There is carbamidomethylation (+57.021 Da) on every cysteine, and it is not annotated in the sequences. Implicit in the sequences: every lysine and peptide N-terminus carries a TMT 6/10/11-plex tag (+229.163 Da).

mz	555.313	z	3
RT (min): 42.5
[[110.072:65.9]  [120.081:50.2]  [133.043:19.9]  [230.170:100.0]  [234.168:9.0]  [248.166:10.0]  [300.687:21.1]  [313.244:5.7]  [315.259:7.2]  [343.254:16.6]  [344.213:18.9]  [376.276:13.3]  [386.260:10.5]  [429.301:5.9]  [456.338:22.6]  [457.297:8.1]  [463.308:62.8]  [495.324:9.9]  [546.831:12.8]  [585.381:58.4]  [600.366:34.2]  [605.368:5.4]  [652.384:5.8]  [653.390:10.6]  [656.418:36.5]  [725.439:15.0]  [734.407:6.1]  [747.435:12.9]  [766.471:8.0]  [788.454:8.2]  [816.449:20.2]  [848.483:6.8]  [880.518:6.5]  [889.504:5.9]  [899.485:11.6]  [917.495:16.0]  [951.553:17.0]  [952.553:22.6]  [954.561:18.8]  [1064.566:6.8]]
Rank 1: LLEACTFHKS - near certain
Share of listed intensity explained: 74% | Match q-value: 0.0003 | Taxon: Rattus norvegicus | Order taken from the database: K9-S10
Fragment ions:
[[110.072:65.9](immonium H)  [120.081:50.2](immonium F)  [133.043:19.9](immonium C(cam))  [230.170:100.0](intact tag)  [234.168:9.0](unassigned)  [248.166:10.0](unassigned)  [300.687:21.1](y3^2)  [313.244:5.7](unassigned)  [315.259:7.2](a1)  [343.254:16.6](b1)  [344.213:18.9](unassigned)  [376.276:13.3](unassigned)  [386.260:10.5](unassigned)  [429.301:5.9](unassigned)  [456.338:22.6](b2)  [457.297:8.1](unassigned)  [463.308:62.8](y2)  [495.324:9.9](int HK)  [546.831:12.8](unassigned)  [585.381:58.4](b3)  [600.366:34.2](y3)  [605.368:5.4](unassigned)  [652.384:5.8](unassigned)  [653.390:10.6](unassigned)  [656.418:36.5](b4)  [725.439:15.0](unassigned)  [734.407:6.1](unassigned)  [747.435:12.9](y4)  [766.471:8.0](unassigned)  [788.454:8.2](a5)  [816.449:20.2](b5)  [848.483:6.8](y5)  [880.518:6.5](unassigned)  [889.504:5.9](a6)  [899.485:11.6](b6-H2O)  [917.495:16.0](b6)  [951.553:17.0](unassigned)  [952.553:22.6](unassigned)  [954.561:18.8](unassigned)  [1064.566:6.8](b7)]

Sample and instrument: Species sampled: Rattus norvegicus. The peptides result from digestion with trypsin. Note that the data were acquired on Q Exactive with HCD fragmentation.